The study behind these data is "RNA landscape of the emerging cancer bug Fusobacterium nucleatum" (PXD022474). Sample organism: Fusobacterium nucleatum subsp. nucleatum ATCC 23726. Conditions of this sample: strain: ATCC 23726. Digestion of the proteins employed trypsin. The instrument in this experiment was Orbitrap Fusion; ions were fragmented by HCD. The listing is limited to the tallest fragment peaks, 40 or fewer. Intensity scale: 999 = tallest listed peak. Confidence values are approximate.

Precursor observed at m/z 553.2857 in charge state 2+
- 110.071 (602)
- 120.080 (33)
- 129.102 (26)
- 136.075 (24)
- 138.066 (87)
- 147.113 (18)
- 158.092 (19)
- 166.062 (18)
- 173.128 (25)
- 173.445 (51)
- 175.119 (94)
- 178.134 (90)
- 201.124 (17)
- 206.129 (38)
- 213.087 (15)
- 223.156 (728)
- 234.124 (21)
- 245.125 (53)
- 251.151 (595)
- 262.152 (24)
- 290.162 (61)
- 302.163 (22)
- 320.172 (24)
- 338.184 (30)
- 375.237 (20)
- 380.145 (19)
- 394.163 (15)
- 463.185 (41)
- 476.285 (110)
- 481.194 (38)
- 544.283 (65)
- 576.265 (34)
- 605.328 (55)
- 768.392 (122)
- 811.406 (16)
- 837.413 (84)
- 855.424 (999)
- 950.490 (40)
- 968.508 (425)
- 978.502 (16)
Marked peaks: 175.119 (y1 +R), 262.152 (y2 +S), 375.237 (y3 +I), 476.285 (y4 +T), 605.328 (y5 +E), 768.392 (y6 +Y), 855.424 (y7 +S), 968.508 (y8 +L), 251.151 (b2 +HL), 338.184 (b3 +S), 158.092 (y1-17), 245.125 (y2-17), 837.413 (y7-18), 950.490 (y8-18), 320.172 (b3-18), 223.156 (a2), 544.283 (prec-18^2), 173.128 (int(LS-28)), 201.124 (int(LS)), 380.145 (int(SYE)), 394.163 (int(YET)), 481.194 (int(SYET)), 110.071 (immonium H), 136.075 (immonium Y)
First choice: HLSYETISR
Confidence: confident
Modified residues: none
Chemical formula: C48H76N14O16
Backbone bonds with an ion: 8 of 8
Stretches of unproven order: none